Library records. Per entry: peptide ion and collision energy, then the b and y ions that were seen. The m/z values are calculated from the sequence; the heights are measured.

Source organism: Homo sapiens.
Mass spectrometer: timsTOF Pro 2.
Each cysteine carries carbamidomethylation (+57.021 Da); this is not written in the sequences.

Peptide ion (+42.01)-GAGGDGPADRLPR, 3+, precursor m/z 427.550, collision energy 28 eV
328.696	14	y5^2
364.214	17	y6^2
385.256	11	y3
441.251	11	y8^2
505.239	15	b11^2
554.221	100	b7
625.258	36	b8
656.384	25	y5
727.421	9	y6

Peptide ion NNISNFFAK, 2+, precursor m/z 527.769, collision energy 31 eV
229.093	36	b2
365.218	35	y3
429.209	54	b4
512.287	32	y4
543.252	17	b5
626.330	46	y5
713.362	100	y6
826.446	84	y7
837.389	24	b7
908.426	43	b8
940.489	20	y8

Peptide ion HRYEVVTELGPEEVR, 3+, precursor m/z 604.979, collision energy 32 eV
274.187	49	y2
293.640	80	b4^2
294.167	46	b2
343.174	100	b5^2
392.709	55	b6^2
403.230	56	y3
443.233	58	b7^2
507.754	52	b8^2
515.264	44	y9^2
532.273	52	y4
564.296	79	b9^2
586.273	65	b4
592.807	50	b10^2
629.325	52	y5
685.342	48	b5
686.347	97	y6
760.386	84	y13^2
784.410	56	b6
799.431	51	y7
885.458	33	b7
928.473	21	y8
1014.500	59	b8
1029.521	46	y9
1128.589	45	y10
1184.606	11	b10